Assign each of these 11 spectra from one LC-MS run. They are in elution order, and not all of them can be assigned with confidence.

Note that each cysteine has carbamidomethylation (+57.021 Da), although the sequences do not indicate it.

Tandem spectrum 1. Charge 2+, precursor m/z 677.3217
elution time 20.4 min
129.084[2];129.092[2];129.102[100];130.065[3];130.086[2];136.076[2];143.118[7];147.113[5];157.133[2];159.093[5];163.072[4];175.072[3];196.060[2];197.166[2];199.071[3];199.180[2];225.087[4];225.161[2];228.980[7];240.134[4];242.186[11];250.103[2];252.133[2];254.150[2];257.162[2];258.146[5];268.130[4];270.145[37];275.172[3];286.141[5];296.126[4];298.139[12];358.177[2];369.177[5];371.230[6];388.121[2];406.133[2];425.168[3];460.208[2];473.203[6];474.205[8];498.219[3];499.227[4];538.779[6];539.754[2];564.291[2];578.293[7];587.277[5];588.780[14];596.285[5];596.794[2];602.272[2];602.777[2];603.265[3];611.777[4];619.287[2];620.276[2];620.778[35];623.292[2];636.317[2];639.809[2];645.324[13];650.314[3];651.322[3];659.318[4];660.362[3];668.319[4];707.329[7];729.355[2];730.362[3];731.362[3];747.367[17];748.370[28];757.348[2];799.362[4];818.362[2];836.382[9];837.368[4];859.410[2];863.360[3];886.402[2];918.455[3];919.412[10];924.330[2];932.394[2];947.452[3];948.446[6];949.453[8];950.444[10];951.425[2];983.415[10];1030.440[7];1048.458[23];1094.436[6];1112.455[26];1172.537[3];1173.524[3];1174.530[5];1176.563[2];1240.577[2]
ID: IKEM[Oxidation]EEK[Methyl]WSSG
Assignment confidence: highly likely, 90%
Modifications: oxidation on M4 and methylation on K7; Bonds covered: 10 of 10; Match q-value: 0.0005; Observed mass: 1352.629 Da
Marked peaks: 163.07 = y2, 250.10 = y3, 578.29 = y5, 707.33 = y6, 836.38 = y7, 983.42 = y8, 1112.46 = y9, 620.78 = y10^2, 242.19 = b2, 371.23 = b3, 918.46 = b7, 596.29 = b9^2, 639.81 = b10^2, 818.36 = y7-H2O, 919.41 = y8-CH4SO, 1048.46 = y9-CH4SO, 1094.44 = y9-H2O, 588.78 = y10-CH4SO^2, 611.78 = y10-H2O^2, 225.16 = b2-NH3, 1174.53 = b9-NH3, 587.28 = b9-H2O^2, 645.32 = precursor-CH4SO^2, 668.32 = precursor-H2O^2, 159.09 = W immonium

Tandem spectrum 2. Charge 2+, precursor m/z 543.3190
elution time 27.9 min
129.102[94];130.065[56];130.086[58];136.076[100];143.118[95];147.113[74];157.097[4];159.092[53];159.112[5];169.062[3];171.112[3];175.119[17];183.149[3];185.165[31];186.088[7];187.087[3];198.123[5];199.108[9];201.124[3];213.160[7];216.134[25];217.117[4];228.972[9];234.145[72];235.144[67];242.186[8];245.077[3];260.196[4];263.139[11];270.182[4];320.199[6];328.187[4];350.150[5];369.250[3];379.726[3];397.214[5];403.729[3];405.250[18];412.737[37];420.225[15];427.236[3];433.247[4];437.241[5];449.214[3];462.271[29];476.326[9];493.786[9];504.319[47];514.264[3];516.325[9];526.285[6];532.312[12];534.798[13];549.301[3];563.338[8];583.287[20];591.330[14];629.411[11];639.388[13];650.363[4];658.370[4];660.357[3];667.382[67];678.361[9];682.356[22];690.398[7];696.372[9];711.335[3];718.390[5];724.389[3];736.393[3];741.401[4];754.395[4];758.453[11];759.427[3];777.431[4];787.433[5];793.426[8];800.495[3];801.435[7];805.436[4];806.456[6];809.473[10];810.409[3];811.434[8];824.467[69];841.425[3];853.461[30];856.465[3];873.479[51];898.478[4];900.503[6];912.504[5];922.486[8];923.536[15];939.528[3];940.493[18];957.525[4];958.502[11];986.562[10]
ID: unknown
Observed mass: 1084.623 Da

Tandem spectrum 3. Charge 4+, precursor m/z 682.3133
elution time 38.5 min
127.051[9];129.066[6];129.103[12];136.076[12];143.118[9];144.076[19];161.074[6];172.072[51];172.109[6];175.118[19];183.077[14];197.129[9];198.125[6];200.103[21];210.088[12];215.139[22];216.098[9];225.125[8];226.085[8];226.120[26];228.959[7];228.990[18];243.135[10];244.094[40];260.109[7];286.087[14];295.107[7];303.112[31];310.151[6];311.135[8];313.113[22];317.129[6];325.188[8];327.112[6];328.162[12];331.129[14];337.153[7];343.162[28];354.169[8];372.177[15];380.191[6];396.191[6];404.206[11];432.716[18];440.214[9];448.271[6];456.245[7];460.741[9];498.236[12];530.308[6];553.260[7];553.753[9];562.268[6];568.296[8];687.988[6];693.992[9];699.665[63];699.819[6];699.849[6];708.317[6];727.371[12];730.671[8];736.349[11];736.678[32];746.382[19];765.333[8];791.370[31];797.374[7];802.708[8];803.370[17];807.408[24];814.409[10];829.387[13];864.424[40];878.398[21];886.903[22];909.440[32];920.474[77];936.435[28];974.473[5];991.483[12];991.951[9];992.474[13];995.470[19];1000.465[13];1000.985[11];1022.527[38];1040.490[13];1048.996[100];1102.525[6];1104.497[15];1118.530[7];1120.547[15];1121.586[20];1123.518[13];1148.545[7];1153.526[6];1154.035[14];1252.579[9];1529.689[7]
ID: NGMQAQPQVDKNYEQMGPMMMK[Methyl]R
Assignment confidence: highly likely, 85%
Modifications: methylation on K22; Bonds covered: 17 of 22; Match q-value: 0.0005; Observed mass: 2725.224 Da
Marked peaks: 175.12 = y1, 448.27 = y3, 807.41 = y6, 404.21 = y6^2, 864.42 = y7, 432.72 = y7^2, 995.47 = y8, 498.24 = y8^2, 1123.52 = y9, 562.27 = y9^2, 1252.58 = y10, 708.32 = y11^2, 1529.69 = y12, 765.33 = y12^2, 829.39 = y13^2, 553.26 = y13^3, 886.90 = y14^2, 936.44 = y15^2, 1000.47 = y16^2, 1049.00 = y17^2, 699.67 = y17^3, 1148.55 = y19^2, 172.07 = b2, 303.11 = b3, 553.75 = y9-NH3^2, 878.40 = y14-NH3^2, 991.95 = y16-NH3^2, 1040.49 = y17-NH3^2, 1104.50 = y18-NH3^2, 286.09 = b3-NH3, 144.08 = a2, 172.11 = int QA-CO, 198.13 = int QP-CO, 200.10 = int QA, 226.12 = int QP, 260.11 = int MQ, 317.13 = int GMQ, 325.19 = int PQV, 328.16 = int QAQ, 343.16 = int QVD, 440.21 = int PQVD, 136.08 = Y immonium

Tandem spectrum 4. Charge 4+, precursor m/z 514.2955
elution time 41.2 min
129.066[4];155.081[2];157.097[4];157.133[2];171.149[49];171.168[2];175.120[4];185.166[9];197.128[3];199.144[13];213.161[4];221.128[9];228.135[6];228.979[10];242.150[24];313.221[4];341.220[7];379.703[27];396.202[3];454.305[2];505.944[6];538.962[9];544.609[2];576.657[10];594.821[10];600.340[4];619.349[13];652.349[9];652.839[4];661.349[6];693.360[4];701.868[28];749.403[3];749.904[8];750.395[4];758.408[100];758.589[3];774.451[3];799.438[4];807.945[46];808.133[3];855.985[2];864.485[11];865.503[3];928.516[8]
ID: VVGALVIVDREEGASEK[Methyl]LR
Assignment confidence: about even, 60%
Lower-ranked matches: VVGALVIVDREEGASE[Methyl]KLR, less likely, 20%
Too few site-determining ions to place the modification firmly.
Observed mass: 2053.153 Da
Marked peaks (top candidate): 175.12 = y1, 774.45 = y7, 594.82 = y10^2, 701.87 = y12^2, 758.41 = y13^2, 505.94 = y13^3, 807.95 = y14^2, 538.96 = y14^3, 864.49 = y15^2, 576.66 = y15^3, 600.34 = y16^3, 928.52 = y17^2, 619.35 = y17^3, 199.14 = b2, 693.36 = y12-NH3^2, 749.40 = y13-H2O^2, 749.90 = y13-NH3^2, 799.44 = y14-NH3^2, 855.99 = y15-NH3^2, 171.15 = a2, 129.07 = int GA, 157.10 = int VG, 185.17 = int LV-CO, 213.16 = int LV, 228.14 = int VGA, 242.15 = int GAL, 341.22 = int VGAL

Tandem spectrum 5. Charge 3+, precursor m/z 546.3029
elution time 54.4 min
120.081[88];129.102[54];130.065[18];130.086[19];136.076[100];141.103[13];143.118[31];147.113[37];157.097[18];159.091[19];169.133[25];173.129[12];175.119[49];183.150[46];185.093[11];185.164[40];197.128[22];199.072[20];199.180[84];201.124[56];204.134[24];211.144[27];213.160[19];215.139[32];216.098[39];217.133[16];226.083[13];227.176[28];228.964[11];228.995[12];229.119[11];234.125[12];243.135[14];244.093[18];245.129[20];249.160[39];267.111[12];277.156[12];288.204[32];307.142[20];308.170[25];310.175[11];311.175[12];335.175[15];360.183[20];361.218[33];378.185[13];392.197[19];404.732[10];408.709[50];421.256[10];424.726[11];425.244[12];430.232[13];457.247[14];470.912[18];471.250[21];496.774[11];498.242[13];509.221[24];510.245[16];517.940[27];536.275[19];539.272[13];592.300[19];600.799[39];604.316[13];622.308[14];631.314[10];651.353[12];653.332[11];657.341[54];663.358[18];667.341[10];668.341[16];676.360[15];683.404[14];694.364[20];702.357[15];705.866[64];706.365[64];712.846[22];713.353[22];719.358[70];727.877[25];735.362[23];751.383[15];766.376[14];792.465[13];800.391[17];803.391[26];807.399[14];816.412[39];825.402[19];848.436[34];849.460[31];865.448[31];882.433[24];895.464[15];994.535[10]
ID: LLPLEEK[Methyl]FYEVSR
Assignment confidence: more likely than not, 65%
Lower-ranked matches: LLPLEE[Methyl]KFYEVSR, less likely, 20%
Too few site-determining ions to place the modification firmly.
Observed mass: 1635.887 Da
Marked peaks (top candidate): 175.12 = y1, 361.22 = y3, 653.33 = y5, 800.39 = y6, 536.28 = y8^2, 600.80 = y9^2, 657.34 = y10^2, 705.87 = y11^2, 470.91 = y11^3, 227.18 = b2, 199.18 = a2, 120.08 = F immonium, 136.08 = Y immonium, 471.25 = y11^3+i, 706.37 = y11^2+i

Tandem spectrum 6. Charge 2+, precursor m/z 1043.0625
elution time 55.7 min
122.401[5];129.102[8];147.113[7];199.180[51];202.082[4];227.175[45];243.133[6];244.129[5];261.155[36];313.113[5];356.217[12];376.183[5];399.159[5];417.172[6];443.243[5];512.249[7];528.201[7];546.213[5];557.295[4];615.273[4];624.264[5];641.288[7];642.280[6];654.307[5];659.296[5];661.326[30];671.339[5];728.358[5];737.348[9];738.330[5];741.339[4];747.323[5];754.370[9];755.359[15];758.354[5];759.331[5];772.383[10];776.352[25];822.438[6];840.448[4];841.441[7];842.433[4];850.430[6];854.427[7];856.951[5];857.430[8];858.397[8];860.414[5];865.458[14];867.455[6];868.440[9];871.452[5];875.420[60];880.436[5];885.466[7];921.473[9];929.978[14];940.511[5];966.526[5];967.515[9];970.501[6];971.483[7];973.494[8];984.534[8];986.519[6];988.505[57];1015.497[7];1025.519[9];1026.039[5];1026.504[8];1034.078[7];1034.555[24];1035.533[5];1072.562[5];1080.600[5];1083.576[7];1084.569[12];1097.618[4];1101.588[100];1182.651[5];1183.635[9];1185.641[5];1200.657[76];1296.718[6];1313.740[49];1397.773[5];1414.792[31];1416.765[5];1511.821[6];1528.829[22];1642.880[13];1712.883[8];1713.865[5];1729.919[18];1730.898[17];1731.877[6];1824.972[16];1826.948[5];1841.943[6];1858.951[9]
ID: none found
Observed mass: 2084.110 Da

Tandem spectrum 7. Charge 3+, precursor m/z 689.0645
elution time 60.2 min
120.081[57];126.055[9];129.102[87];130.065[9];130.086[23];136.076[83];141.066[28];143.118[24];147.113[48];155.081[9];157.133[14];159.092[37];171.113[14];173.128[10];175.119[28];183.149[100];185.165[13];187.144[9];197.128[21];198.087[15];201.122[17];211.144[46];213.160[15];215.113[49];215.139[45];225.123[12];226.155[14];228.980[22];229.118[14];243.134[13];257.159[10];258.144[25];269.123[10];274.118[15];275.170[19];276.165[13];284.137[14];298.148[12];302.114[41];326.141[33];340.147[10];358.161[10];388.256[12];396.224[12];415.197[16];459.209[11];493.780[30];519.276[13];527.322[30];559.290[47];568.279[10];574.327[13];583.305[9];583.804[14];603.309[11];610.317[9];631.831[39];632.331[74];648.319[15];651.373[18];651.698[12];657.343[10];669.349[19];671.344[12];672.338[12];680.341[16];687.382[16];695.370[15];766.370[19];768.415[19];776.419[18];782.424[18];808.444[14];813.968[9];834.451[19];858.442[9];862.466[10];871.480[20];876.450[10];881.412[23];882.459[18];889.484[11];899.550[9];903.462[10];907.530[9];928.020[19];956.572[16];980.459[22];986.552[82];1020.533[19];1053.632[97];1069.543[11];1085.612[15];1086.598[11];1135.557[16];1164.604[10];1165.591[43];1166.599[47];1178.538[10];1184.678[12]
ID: LPLDTEIVVVPLKEEK[Methyl]TQ
Assignment confidence: more likely than not, 65%
Lower-ranked matches: LPLDTEIVVVPLKEE[Methyl]KTQ, less likely, 20%
Too few site-determining ions to place the modification firmly.
Observed mass: 2064.172 Da
Marked peaks (top candidate): 519.28 = y4, 648.32 = y5, 776.42 = y6, 889.48 = y7, 986.55 = y8, 493.78 = y8^2, 1085.61 = y9, 1184.68 = y10, 813.97 = y14^2, 871.48 = y15^2, 928.02 = y16^2, 651.37 = y17^3, 211.14 = b2, 669.35 = b6, 782.42 = b7, 862.47 = y15-H2O^2, 183.15 = a2

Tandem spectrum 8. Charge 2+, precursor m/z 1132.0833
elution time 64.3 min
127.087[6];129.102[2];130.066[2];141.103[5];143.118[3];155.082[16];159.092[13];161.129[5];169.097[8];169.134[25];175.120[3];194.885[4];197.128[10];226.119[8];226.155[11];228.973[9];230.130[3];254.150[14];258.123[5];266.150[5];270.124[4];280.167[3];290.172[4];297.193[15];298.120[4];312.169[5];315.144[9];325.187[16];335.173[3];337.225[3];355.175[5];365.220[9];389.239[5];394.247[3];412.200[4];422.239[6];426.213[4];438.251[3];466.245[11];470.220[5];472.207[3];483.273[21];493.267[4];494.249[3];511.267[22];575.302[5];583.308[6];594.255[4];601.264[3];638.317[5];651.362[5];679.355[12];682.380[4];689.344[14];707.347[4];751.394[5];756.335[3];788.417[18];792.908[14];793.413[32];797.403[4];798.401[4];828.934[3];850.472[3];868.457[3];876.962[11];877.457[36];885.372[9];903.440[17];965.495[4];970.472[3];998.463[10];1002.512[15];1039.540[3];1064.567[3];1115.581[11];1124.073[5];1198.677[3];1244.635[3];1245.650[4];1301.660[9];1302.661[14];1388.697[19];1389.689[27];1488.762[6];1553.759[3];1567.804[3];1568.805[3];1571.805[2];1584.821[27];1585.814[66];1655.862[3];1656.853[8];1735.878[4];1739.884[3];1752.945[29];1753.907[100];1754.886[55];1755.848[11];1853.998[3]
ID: WAGPVPAPVSGEIVDVNGEVEK[Methyl]
Assignment confidence: more likely than not, 75%
Lower-ranked matches: WAGPVPAPVSGEIVDVNGEVE[Methyl]K, less likely, 15%
Too few site-determining ions to place the modification firmly.
Observed mass: 2262.152 Da
Marked peaks (top candidate): 161.13 = y1, 290.17 = y2, 389.24 = y3, 575.30 = y5, 689.34 = y6, 788.42 = y7, 903.44 = y8, 1002.51 = y9, 1115.58 = y10, 1244.64 = y11, 1301.66 = y12, 1388.70 = y13, 1584.82 = y15, 792.91 = y15^2, 1655.86 = y16, 876.96 = y17^2, 258.12 = b2, 315.14 = b3, 412.20 = b4, 511.27 = b5, 679.36 = b7, 143.12 = y1-H2O, 1567.80 = y15-NH3, 1735.88 = y17-NH3, 230.13 = a2, 483.27 = a5, 651.36 = a7, 226.12 = int AGP, 254.15 = int GPV, 266.15 = int PAP, 325.19 = int AGPV, 365.22 = int PVPA, 583.31 = int PVSGEI, 159.09 = W immonium, 1302.66 = y12+i, 1389.69 = y13+i, 1568.81 = y15-NH3+i

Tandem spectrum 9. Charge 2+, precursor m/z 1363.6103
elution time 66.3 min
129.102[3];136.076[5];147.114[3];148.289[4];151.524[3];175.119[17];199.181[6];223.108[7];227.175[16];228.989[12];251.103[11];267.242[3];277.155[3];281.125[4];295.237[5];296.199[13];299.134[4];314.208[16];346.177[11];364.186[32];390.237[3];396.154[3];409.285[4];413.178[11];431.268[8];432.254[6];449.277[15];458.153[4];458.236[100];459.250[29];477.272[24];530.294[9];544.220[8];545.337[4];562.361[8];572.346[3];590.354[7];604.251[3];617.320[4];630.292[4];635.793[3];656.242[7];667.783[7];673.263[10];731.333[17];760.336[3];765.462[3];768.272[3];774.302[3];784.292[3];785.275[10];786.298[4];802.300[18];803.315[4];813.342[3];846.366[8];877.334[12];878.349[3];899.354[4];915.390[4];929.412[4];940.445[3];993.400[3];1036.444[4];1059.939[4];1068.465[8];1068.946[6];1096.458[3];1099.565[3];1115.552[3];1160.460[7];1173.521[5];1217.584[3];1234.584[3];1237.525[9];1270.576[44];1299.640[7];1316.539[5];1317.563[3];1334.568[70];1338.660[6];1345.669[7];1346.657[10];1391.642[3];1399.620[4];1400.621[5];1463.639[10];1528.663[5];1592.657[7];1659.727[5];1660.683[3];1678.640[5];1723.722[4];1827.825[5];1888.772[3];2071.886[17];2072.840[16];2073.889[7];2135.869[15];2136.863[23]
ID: LLSYLPSNNMEEPPFM[Oxidation]DTGDPADR at M+1
Assignment confidence: almost certain, 99%
Modifications: oxidation on M16; Bonds covered: 15 of 23; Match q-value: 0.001; Observed mass: 2725.206 Da (M+1 peak)
Marked peaks: 175.12 = y1, 458.24 = y4, 630.29 = y6, 731.33 = y7, 846.37 = y8, 993.40 = y9, 1237.53 = y11, 1334.57 = y12, 667.78 = y12^2, 1463.64 = y13, 1592.66 = y14, 1723.72 = y15, 2135.87 = y19, 227.18 = b2, 314.21 = b3, 477.27 = b4, 590.35 = b5, 1391.64 = b12, 1173.52 = y11-CH4SO, 1270.58 = y12-CH4SO, 1316.54 = y12-H2O, 1317.56 = y12-NH3, 635.79 = y12-CH4SO^2, 1399.62 = y13-CH4SO, 1528.66 = y14-CH4SO, 1059.94 = y19-NH3^2, 296.20 = b3-H2O, 572.35 = b5-H2O, 1115.55 = b10-H2O, 199.18 = a2, 449.28 = a4, 562.36 = a5, 223.11 = int SY-CO, 251.10 = int SY, 277.16 = int YL, 281.13 = int PSN-H2O, 299.13 = int PSN, 346.18 = int LSY-H2O, 364.19 = int LSY, 413.18 = int PSNN, 544.22 = int PSNNM, 673.26 = int PSNNME, 136.08 = Y immonium, 1400.62 = y13-CH4SO+i, 2136.86 = y19+i

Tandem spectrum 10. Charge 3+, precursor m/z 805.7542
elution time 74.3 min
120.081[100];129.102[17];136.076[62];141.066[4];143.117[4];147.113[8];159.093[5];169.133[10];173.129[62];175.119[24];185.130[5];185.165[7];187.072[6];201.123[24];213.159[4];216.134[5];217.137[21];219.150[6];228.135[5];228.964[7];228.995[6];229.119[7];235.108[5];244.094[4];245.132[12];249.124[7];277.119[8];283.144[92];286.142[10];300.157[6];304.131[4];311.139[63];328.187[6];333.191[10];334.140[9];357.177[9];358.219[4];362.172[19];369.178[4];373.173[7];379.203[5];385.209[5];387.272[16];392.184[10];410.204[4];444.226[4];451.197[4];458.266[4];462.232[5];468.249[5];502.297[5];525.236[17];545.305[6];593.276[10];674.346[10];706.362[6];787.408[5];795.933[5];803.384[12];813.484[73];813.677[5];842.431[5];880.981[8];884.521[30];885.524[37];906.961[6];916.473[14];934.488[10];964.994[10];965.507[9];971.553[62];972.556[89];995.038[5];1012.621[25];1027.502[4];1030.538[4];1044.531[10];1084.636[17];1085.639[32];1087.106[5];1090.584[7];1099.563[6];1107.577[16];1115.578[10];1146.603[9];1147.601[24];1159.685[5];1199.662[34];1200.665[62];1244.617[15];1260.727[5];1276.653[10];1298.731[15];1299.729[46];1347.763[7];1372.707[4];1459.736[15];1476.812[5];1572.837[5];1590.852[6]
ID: TVGDIVQEISKEAQIEEEQIR at M+1
Assignment confidence: almost certain, 99%
Modifications: none; Bonds covered: 14 of 20; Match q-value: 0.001; Observed mass: 2414.241 Da (M+1 peak)
Marked peaks: 175.12 = y1, 545.31 = y4, 674.35 = y5, 803.38 = y6, 916.47 = y7, 1044.53 = y8, 1115.58 = y9, 1244.62 = y10, 1372.71 = y11, 1459.74 = y12, 1572.84 = y13, 964.99 = y16^2, 1107.58 = y19^2, 201.12 = b2, 373.17 = b4, 842.43 = b8, 1027.50 = y8-NH3, 906.96 = y15-NH3^2, 468.25 = b5-H2O, 173.13 = a2

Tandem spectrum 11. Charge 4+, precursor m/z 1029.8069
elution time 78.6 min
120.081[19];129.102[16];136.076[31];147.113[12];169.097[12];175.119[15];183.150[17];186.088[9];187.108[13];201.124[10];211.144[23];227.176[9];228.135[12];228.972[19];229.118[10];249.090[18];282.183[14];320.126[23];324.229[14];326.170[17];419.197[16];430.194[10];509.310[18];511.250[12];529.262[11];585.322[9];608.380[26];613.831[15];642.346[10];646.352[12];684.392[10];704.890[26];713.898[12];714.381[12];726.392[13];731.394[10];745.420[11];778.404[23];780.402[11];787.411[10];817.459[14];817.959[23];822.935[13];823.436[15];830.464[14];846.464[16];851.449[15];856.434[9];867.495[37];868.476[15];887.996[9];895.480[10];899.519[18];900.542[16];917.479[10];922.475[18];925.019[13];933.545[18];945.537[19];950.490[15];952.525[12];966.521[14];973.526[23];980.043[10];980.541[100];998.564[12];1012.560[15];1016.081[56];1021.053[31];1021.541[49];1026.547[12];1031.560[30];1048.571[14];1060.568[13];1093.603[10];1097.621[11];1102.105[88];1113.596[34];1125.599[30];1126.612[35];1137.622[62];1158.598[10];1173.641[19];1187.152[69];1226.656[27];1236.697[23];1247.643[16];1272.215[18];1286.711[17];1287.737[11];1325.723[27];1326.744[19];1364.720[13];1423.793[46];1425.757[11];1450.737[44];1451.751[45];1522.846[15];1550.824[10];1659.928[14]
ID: DVNTVLKDLDIVTM[Oxidation]AVVAPTTLMHVHLLDVTVS[Formyl]SPVTK
Assignment confidence: less likely, 35%
Lower-ranked matches: DVNTVLKDLDIVTM[Oxidation]AVVAPTTLMHVHLLDVTVSS[Formyl]PVTK, less likely, 35%; DVNTVLKDLDIVTM[Oxidation]AVVAPTTLMHVHLLDVTVSSPVT[Formyl]K, less likely, 15%
Too few site-determining ions to place the modification firmly.
Observed mass: 4115.198 Da
Marked peaks (top candidate): 147.11 = y1, 646.35 = y6, 745.42 = y7, 846.46 = y8, 945.54 = y9, 1060.57 = y10, 1173.64 = y11, 1286.71 = y12, 1423.79 = y13, 1522.85 = y14, 1659.93 = y15, 830.46 = y15^2, 952.53 = y17^2, 1102.11 = y20^2, 1137.62 = y21^2, 1187.15 = y22^2, 1236.70 = y23^2, 1272.22 = y24^2, 430.19 = b4, 529.26 = b5, 642.35 = b6, 998.56 = b9, 1113.60 = b10, 1226.66 = b11, 613.83 = b11^2, 1325.72 = b12, 713.90 = b13^2, 787.41 = b14^2, 822.94 = b15^2, 129.10 = y1-H2O, 1093.60 = y20-NH3^2, 1550.82 = y29-H2O^2, 511.25 = b5-H2O, 980.54 = b9-H2O, 704.89 = b13-H2O^2, 778.40 = b14-H2O^2, 187.11 = a2, 169.10 = int AP, 201.12 = int TV, 227.18 = int LL, 229.12 = int DL, 249.09 = int TM[Oxidation], 419.20 = int VTM[Oxidation]A, 823.44 = b15^2+i

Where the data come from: Sample conditions: organism: Metallosphaera javensis; material: whole cells; treatment: none (host monoculture). Proteolytic enzyme: trypsin. Measured on Orbitrap Exploris 480 (HCD).